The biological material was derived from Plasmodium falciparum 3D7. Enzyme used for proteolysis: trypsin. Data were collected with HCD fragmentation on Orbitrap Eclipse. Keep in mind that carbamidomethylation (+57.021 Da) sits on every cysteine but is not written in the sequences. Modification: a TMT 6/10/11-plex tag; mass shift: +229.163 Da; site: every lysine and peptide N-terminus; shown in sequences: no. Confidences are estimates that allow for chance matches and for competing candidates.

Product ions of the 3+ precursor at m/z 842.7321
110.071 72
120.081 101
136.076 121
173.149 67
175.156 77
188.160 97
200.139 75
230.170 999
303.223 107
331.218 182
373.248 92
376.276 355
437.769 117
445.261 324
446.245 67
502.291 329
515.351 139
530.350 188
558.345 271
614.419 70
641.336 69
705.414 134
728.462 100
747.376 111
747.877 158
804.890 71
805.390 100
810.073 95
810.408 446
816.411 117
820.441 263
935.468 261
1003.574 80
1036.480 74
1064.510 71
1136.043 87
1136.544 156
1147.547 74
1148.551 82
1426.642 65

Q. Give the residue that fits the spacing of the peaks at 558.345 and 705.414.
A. The residue mass of phenylalanine (F) is 147.068, which matches the gap of 147.069.

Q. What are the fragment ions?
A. 376.276 -> y1; 373.248 -> y4++; 437.769 -> y5++; 1003.574 -> y6; 502.291 -> y6++; 641.336 -> y8++; 331.218 -> b1; 445.261 -> b2; 558.345 -> b3; 705.414 -> b4; 820.441 -> b5; 935.468 -> b6; 1064.510 -> b7; 515.351 -> y2-NH3; 614.419 -> y3-NH3; 728.462 -> y4-NH3; 747.376 -> y10-H3PO4++; 804.890 -> y11-H3PO4++; 1147.547 -> b8-H3PO4; 303.223 -> a1; 530.350 -> a3; 810.073 -> prec-H3PO4+++; 120.081 -> F immonium; 136.076 -> Y immonium; 230.170 -> cleaved tag; 747.877 -> y10-H3PO4++ 13C; 805.390 -> y11-H3PO4++ 13C; 1148.551 -> b8-H3PO4 13C

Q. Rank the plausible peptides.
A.
1) TNLFDDET[Phospho]YDEENVRK - high

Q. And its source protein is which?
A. Uncharacterized protein (PF3D7_0419500, Q8I1P2), residues 310 to 325.

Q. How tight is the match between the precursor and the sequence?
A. From the calculated m/z, 842.7316, an error of +0.6 ppm follows.